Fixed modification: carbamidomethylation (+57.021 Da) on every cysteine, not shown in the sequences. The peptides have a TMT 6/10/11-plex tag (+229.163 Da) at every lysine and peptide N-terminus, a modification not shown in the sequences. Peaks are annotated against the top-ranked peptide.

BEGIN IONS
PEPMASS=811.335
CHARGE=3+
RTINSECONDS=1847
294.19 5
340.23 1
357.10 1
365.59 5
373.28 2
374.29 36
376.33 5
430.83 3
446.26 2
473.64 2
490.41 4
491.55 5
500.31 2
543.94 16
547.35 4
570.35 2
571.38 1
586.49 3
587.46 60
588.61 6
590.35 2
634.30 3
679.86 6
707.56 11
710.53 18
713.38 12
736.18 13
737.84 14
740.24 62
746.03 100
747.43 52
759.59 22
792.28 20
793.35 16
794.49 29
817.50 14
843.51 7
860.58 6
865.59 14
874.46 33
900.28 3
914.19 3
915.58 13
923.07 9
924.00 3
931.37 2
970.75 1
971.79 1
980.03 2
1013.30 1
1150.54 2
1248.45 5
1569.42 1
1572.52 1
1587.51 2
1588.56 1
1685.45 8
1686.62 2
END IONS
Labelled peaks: 376.33: y1 +K, 490.41: y2 +N, 587.46: y3 +P, 294.19: y3^2+, 747.43: y4 +C, 374.29: y4^2+, 860.58: y5 +I, 430.83: y5^2+, 543.94: y7^2+ +PE, 759.59: y10^2+ +PS(ph)S(ph), 547.35: b3 +SET, 634.30: b4 +S, 915.58: b6 +S(ph)N, 1572.52: b11, 710.53: y10-H3PO4^2+, 817.50: b6-H3PO4, 1248.45: b9-H3PO4, 713.38: b10-H2O^2+, 737.84: b11-H3PO4^2+, 794.49: b12-H3PO4^2+, 874.46: b13-H3PO4^2+, 923.07: b14-H3PO4^2+, 588.61: y3 13C
Best match: SETSS(ph)NPS(ph)S(ph)PEICPNK - 70%; SETS(ph)SNPS(ph)S(ph)PEICPNK - 25%
Measured neutral mass: 2430.983 Da

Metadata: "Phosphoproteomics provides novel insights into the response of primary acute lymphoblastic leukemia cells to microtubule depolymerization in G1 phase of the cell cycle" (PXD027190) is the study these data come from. Origin (species): Homo sapiens. Conditions of this sample: strain: ALL-5 primary acute lymphoblastic leukemia cells; material: cells (G1 phase, elutriated); health: acute lymphoblastic leukemia; medium: Iscove's Modified Dulbecco's Medium with supplements; extract: phosphopeptide enriched (TiO2 and Fe-NTA). The protease used was trypsin. The peptides were measured on Orbitrap Fusion Lumos. Expect fragment mass errors of up to 0.5 m/z.